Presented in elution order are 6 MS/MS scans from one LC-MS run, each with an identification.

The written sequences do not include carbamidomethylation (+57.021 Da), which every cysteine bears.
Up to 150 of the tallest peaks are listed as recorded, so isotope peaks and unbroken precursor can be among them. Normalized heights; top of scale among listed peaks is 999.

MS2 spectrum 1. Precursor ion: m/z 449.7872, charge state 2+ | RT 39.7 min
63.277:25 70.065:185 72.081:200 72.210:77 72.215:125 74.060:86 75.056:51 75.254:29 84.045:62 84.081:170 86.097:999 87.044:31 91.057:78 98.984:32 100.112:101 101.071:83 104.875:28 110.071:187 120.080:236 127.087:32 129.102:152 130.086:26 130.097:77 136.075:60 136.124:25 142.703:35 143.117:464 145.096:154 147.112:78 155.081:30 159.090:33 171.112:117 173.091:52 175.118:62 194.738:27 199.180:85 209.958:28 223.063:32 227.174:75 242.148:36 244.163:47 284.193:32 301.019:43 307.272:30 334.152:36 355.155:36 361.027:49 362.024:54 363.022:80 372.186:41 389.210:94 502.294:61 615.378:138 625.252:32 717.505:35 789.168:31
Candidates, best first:
* GIILLNQK | confident
Species: Nitrospira moscoviensis
Explained peaks: y1+ +K at 147.112; y3+ +NQ at 389.210; y4+ +L at 502.294; y5+ +L at 615.378; b2+ +GI at 171.112; b3+ +I at 284.193; y1-H2O+ at 129.102; y1-NH3+ at 130.086; y3-NH3+ at 372.186; a2+ at 143.117; imm. Q-NH3 at 84.045; imm. K-NH3 at 84.081; imm. L/I at 86.097; imm. Q at 101.071

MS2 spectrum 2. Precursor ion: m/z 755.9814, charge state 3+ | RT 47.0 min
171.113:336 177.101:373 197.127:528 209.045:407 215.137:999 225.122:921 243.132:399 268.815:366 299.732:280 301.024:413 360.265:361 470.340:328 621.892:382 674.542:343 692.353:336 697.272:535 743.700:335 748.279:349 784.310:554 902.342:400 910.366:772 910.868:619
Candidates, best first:
* ELGFPLNHDCGGNASCTTCR | probable
Species: Nitrospira moscoviensis
Explained peaks: y5+ at 697.272; y6+ +S at 784.310; y13++ at 748.279; y16++ +PLN at 910.366; b2+ +EL at 243.132; b2-H2O+ at 225.122; a2+ at 215.137; int. LG at 171.113; y16++ M+1 at 910.868

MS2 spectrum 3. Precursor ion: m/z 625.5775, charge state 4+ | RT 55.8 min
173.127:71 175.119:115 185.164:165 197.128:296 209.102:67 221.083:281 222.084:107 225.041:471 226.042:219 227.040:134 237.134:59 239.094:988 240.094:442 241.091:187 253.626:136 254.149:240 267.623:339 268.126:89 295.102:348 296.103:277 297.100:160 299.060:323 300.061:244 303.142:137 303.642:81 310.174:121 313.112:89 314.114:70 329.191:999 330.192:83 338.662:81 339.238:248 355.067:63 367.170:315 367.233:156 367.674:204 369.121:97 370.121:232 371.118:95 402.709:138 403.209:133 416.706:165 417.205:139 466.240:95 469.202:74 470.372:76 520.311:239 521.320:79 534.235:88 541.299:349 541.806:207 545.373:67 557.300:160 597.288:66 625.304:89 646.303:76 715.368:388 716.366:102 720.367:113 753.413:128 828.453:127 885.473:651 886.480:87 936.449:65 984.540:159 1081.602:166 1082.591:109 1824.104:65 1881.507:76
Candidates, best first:
* HASTHAAGVVISEGPLTDHVPLYK | probable
Species: Nitrospira moscoviensis
Explained peaks: y2+ +YK at 310.174; y4+ +PL at 520.311; b2+ +HA at 209.102; b5+ +STH at 534.235; b5++ at 267.623; b6++ +A at 303.142; b7++ +A at 338.662; b8++ +G at 367.170; b9++ +V at 416.706; b10++ +V at 466.240; b5++ M+1 at 268.126; b6++ M+1 at 303.642; b8++ M+1 at 367.674; b9++ M+1 at 417.205

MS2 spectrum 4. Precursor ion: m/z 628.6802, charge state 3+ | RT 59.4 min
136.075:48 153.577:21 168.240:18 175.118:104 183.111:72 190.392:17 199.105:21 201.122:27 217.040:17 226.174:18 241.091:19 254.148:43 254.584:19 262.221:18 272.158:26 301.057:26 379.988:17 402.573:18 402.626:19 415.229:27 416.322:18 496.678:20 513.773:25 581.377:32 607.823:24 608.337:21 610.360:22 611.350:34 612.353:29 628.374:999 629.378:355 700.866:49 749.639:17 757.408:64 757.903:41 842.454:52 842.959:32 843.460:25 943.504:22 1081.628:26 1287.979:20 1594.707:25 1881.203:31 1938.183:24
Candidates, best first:
* VTAVLADRADGYAPPLVR | probable
Species: Nitrospira moscoviensis
Explained peaks: y1+ +R at 175.118; y5+ at 581.377; y11++ at 607.823; y14++ +LAD at 757.408; y16++ +AV at 842.454; b2+ +VT at 201.122; b3+ +A at 272.158; b14++ at 700.866; b2-H2O+ at 183.111; b3-H2O+ at 254.148; imm. Y at 136.075; y14++ M+1 at 757.903; y16++ M+1 at 842.959; y16++ M+2 at 843.460

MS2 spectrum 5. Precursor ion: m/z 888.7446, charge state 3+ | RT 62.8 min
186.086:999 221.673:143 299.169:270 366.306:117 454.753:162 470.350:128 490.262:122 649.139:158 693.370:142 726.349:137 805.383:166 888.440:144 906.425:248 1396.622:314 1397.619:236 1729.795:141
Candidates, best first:
* GQIITM[Oxidation]TCPHIGNYGVTAEDVESR | probable
Species: Nitrospira moscoviensis
Explained peaks: y4+ at 490.262; y7+ +AED at 805.383; y8+ +T at 906.425; y13+ at 1396.622; b2+ +GQ at 186.086; b3+ +I at 299.169; y13+ M+1 at 1397.619

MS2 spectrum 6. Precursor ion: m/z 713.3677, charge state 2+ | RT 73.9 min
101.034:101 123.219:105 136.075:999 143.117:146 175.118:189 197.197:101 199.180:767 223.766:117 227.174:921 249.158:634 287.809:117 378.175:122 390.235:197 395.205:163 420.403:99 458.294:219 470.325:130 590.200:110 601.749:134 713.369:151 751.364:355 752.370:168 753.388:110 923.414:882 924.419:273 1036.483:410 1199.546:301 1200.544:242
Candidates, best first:
* ILYIGDLNEYGR | confident
Species: Nitrospira moscoviensis
Explained peaks: y1+ +R at 175.118; y3+ +YG at 395.205; y6+ +LNE at 751.364; y8+ +GD at 923.414; y9+ +I at 1036.483; y10+ +Y at 1199.546; b2+ +IL at 227.174; b3+ +Y at 390.235; y3-NH3+ at 378.175; a2+ at 199.180; precursor++ at 713.369; imm. Y at 136.075; y6+ M+1 at 752.370; y8+ M+1 at 924.419; y10+ M+1 at 1200.544

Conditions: Species: Nitrospira moscoviensis. Deep discovery proteomics of the nitrite-oxidizing bacterium Nitrospira moscoviensis grown on nitrite in a membrane bioreactor, to confirm expression of a genome-scale metabolic model. A soluble/whole-cell protein digest was split into 8 high pH reversed-phase fractions, and a membrane protein fraction was digested with five protease schemes; each was injected in duplicate. The sample: run type: fraction series; strain: M-1; genome: NZ_CP011801.1; material: cells; medium: NOB mineral salts medium with nitrite; setting: membrane bioreactor, steady state; extract: soluble protein fraction, high pH reversed-phase fractionated; fraction: high pH fraction 5. Proteins were digested with trypsin. The measurements were made on Q Exactive.